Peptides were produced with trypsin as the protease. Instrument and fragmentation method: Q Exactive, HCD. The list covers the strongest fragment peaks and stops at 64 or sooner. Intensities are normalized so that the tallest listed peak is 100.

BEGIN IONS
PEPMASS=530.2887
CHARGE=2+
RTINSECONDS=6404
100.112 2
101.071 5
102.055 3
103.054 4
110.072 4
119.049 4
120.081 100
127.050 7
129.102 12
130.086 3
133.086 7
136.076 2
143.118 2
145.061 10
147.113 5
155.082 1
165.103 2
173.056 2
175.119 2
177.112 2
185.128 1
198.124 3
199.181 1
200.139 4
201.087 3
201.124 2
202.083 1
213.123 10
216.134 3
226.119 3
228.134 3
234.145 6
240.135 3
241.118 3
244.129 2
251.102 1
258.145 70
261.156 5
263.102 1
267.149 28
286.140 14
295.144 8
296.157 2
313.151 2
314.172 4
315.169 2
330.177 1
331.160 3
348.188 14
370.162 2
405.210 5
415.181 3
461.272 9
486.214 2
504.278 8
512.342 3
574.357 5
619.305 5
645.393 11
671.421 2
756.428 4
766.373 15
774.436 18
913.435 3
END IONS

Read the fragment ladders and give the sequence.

Precursor at m/z 530.2887 and 2+, hence neutral mass 1058.563 Da.

Starting from water plus a proton (19.018), the y series reads from the C-terminus:
y1 147.113: +128.095 = K
y2 234.145: +87.032 = S
y3 348.188: +114.043 = N
y4 461.272: +113.084 = L/I
y5 574.357: +113.085 = L/I
y6 645.393: +71.036 = A
y7 774.436: +129.043 = E
Between the last y ion and the whole peptide (MH+): 285.13 = perhaps E + R, or V + W (order unknown)

b series, read from the N-terminus, beginning at a proton (1.007):
b1 173.056: +172.049 = D with the terminal +57.02
b2 286.140: +113.084 = L/I
b3 415.181: +129.041 = E
b4 486.214: +71.033 = A

The match is (cam)-DLEALLNSK (calculated mass 1058.561 Da). The mass differences alone cannot distinguish L from I.

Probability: 85%
Peak annotations: [(102.055, "immonium E"), (129.102, "y1-H2O"), (130.086, "y1-NH3"), (145.061, "a1"), (147.113, "y1"), (173.056, "b1"), (216.134, "y2-H2O"), (234.145, "y2"), (258.145, "a2"), (286.140, "b2"), (314.172, "int. LEA"), (315.169, "int. LNS"), (330.177, "y3-H2O"), (331.160, "y3-NH3"), (348.188, "y3"), (415.181, "b3"), (461.272, "y4"), (486.214, "b4"), (574.357, "y5"), (645.393, "y6"), (756.428, "y7-H2O"), (774.436, "y7")]